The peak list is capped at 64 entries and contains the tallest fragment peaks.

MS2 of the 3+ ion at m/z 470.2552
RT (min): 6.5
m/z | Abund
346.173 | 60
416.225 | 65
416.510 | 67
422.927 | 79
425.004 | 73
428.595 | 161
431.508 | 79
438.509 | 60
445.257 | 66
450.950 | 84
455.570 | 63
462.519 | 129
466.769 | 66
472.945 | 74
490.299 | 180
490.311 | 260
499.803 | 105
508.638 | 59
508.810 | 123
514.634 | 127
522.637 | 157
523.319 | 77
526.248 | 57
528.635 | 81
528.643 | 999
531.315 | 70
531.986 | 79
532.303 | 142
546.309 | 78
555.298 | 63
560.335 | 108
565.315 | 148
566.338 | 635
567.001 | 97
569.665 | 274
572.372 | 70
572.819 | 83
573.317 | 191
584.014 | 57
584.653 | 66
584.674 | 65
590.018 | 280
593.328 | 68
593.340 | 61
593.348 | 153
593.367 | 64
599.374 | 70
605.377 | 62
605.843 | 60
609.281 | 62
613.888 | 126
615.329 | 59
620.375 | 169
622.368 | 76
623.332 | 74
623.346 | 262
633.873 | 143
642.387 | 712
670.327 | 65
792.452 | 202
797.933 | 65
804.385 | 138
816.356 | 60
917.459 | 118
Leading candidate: YTKVLNEEERK
ID confidence: very likely, 90%
Elemental formula: C61H101N17O21; Theoretical neutral mass: 1407.7358 Da; Precursor error: +5.7 ppm; Intensity explained: 8%; Bond coverage: 4 of 10; Protein: Catalase (Cat, P24270); Residues: 447-457; Order taken from the database: K3-V4, N6-K11
Annotation: 623.35: y10++ | 804.39: y6 | 917.46: y7 | 572.82: y9++ | 605.38: b5

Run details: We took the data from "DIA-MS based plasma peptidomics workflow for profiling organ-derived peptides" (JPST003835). The sample was taken from Mus musculus. Sample details: material: liver; extract: endogenous peptide extract. Enzyme: none (no digestion step). Acquired on timsTOF HT.